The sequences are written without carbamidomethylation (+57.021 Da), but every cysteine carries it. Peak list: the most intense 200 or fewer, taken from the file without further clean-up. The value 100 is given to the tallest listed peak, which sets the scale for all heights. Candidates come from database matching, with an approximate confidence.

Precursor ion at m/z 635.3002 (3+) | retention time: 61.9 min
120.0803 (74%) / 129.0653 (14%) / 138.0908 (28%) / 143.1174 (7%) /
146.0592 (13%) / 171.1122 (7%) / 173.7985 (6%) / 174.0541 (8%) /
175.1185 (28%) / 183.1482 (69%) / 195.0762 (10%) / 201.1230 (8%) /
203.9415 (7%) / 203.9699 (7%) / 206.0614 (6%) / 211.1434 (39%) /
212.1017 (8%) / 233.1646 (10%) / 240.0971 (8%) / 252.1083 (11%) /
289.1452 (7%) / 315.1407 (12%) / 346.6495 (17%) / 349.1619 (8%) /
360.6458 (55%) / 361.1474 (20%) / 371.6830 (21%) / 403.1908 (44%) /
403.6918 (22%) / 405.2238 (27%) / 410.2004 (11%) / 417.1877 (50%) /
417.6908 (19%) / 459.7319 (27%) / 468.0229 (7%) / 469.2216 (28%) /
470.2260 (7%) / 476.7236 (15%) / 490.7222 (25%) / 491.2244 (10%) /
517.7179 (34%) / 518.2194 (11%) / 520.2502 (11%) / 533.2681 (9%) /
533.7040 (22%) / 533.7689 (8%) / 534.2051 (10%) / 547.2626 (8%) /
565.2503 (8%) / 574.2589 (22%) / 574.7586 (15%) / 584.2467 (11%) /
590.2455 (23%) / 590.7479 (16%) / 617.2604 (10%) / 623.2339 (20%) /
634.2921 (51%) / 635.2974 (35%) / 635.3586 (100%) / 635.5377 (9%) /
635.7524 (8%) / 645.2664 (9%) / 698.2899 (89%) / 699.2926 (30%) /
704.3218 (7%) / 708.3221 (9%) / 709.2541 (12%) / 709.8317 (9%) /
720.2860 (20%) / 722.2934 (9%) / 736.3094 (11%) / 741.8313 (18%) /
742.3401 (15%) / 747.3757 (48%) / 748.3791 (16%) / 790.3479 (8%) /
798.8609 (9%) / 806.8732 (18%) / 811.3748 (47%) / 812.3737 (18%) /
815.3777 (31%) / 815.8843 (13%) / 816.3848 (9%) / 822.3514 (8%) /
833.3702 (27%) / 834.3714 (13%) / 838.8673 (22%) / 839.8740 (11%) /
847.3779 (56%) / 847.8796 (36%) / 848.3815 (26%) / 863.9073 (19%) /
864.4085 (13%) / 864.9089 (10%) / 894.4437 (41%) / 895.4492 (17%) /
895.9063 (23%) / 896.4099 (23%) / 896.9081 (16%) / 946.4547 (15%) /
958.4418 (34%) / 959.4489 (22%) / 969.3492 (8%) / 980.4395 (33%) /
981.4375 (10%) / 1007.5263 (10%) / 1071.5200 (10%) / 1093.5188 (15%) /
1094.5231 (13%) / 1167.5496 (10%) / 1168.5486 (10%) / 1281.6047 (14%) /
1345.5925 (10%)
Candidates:
1. LPPNHNCLFINDFM(ox)R	0.99
Modifications: oxidation on M14
Elemental formula: C84H126N24O23S2
Share of listed intensity explained: 60%
Cleavages seen: 12 of 14
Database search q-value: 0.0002
Source protein: Peptidase M50 (Modular protein) (NVIE_026290, A0A060HN48)
Position in protein: 29-43
Stretches of unproven order: N6-C7, F13-M14
Annotated peaks: imm. F at 120.0803; y1 at 175.1185; a2 at 183.1482; b2 at 211.1434; int PN at 212.1017; int NH at 252.1083; int PNH at 349.1619; y3-CH4SO at 405.2238; b7++ at 417.1877; b7++ isotope at 417.6908; y3 at 469.2216; y3 isotope at 470.2260; y4-CH4SO at 520.2502; b9++ at 547.2626; y4 at 584.2467; int PNHNC at 623.2339; y5-CH4SO at 634.2921; p+++ at 635.2974; y5 at 698.2899; y5 isotope at 699.2926; b12-NH3++ at 709.8317; int PPNHNC at 720.2860; y11++ at 741.8313; y6-CH4SO at 747.3757; y6-CH4SO isotope at 748.3791; y12++ at 798.8609; y6 at 811.3748; y6 isotope at 812.3737; y13-CH4SO++ at 815.3777; y13-CH4SO++ isotope at 815.8843; y13-CH4SO++ 2nd isotope at 816.3848; b7 at 833.3702; b7 isotope at 834.3714; y13-NH3++ at 838.8673; y13++ at 847.3779; y13++ isotope at 847.8796; y13++ 2nd isotope at 848.3815; y14-CH4SO++ at 863.9073; y14-CH4SO++ isotope at 864.4085; y14-CH4SO++ 2nd isotope at 864.9089; y7-CH4SO at 894.4437; y7-CH4SO isotope at 895.4492; y14++ at 895.9063; y14++ isotope at 896.4099; y14++ 2nd isotope at 896.9081; b8 at 946.4547; y7 at 958.4418; y7 isotope at 959.4489; y8-CH4SO at 1007.5263; y8 at 1071.5200; b9 at 1093.5188; b9 isotope at 1094.5231; y9-CH4SO at 1167.5496; y9-CH4SO isotope at 1168.5486; y10-CH4SO at 1281.6047; y10 at 1345.5925

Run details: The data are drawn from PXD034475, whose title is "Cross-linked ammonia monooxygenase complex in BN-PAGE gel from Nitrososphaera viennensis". Sample origin: Nitrososphaera viennensis EN76. Conditions of this sample: strain: EN76; material: membrane protein complex (ammonia monooxygenase band); treatment: DSSO cross-linking; medium: freshwater medium with ammonium chloride and pyruvate, continuous culture; extract: DDM membrane extract, BN-PAGE band 7. The peptides come from proteins digested with trypsin. Tandem mass spectra were obtained on Q Exactive HF by means of HCD fragmentation.